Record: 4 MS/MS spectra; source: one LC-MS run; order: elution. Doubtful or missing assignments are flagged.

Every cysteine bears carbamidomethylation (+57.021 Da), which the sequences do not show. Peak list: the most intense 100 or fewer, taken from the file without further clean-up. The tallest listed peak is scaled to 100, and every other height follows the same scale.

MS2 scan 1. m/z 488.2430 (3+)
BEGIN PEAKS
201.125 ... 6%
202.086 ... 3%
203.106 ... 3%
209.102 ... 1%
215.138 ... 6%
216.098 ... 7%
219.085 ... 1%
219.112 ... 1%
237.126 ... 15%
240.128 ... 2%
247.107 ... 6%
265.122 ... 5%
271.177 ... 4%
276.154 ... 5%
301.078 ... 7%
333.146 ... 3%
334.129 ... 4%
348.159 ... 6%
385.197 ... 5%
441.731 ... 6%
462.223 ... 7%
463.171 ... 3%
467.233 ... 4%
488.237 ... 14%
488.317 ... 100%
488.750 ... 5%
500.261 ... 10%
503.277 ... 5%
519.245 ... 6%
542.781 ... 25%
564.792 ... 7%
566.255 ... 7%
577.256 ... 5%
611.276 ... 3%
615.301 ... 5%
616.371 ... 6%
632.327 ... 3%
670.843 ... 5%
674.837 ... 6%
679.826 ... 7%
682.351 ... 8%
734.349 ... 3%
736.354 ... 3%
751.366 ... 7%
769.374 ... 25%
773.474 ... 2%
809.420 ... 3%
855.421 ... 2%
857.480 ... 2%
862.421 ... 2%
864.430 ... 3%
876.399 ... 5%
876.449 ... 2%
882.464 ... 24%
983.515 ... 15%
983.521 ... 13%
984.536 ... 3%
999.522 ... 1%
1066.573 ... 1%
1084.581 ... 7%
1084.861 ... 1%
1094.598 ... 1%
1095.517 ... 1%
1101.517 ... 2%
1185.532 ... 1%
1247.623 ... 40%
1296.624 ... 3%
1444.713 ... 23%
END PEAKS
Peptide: not identified

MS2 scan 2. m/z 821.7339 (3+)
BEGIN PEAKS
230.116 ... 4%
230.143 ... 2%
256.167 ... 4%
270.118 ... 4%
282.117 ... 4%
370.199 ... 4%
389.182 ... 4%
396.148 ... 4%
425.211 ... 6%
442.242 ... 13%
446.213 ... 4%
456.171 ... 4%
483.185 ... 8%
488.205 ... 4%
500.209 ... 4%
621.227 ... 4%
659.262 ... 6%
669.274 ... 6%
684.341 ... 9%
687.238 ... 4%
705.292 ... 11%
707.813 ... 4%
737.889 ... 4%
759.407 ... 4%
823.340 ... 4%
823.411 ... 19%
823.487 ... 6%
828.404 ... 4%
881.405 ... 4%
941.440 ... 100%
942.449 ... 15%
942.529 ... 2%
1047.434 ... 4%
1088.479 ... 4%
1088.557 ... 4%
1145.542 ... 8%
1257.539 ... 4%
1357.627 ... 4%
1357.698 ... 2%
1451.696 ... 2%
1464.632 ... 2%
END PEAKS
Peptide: unidentified

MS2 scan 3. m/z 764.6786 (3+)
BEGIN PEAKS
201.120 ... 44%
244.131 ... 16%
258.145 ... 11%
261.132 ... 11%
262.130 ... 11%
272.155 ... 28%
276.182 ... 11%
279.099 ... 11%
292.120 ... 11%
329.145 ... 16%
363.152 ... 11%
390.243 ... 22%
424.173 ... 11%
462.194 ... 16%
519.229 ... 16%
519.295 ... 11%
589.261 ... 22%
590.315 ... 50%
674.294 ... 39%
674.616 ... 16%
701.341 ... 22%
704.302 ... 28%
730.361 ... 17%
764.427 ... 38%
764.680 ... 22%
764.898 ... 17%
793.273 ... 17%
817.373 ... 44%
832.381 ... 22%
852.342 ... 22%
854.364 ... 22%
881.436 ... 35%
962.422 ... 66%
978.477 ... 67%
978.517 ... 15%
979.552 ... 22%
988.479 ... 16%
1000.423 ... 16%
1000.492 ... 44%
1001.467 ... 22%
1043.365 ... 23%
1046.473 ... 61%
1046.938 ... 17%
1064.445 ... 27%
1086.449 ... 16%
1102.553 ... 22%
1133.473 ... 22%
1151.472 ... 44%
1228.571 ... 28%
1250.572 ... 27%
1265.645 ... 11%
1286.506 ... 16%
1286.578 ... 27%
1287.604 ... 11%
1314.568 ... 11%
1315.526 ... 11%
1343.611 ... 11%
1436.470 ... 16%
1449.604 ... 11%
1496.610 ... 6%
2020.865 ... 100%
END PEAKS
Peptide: unknown

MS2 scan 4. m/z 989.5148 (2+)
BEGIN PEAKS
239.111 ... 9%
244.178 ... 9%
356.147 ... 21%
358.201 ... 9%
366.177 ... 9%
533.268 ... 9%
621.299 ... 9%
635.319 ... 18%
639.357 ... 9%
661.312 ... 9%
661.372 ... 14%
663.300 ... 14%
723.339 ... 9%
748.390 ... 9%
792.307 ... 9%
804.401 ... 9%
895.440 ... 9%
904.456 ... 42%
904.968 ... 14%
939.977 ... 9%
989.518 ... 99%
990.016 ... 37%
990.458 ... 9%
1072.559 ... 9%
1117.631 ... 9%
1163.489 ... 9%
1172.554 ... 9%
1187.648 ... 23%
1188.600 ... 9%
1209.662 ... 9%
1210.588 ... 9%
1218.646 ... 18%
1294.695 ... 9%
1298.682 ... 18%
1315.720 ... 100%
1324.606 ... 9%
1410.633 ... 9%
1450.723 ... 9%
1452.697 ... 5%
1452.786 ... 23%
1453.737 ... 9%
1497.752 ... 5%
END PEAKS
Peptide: unknown

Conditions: The sample derives from Oncorhynchus mykiss. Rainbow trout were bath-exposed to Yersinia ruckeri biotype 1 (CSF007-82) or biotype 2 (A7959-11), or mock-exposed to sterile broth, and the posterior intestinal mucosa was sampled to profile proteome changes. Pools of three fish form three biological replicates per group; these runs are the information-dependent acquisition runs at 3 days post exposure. Sample details: material: posterior intestinal mucosa; treatment: Yersinia ruckeri biotype 1 (CSF007-82) bath exposure; time: 3 days post exposure; extract: FASP tryptic digest. Digest: trypsin. Acquisition was done on TripleTOF 5600.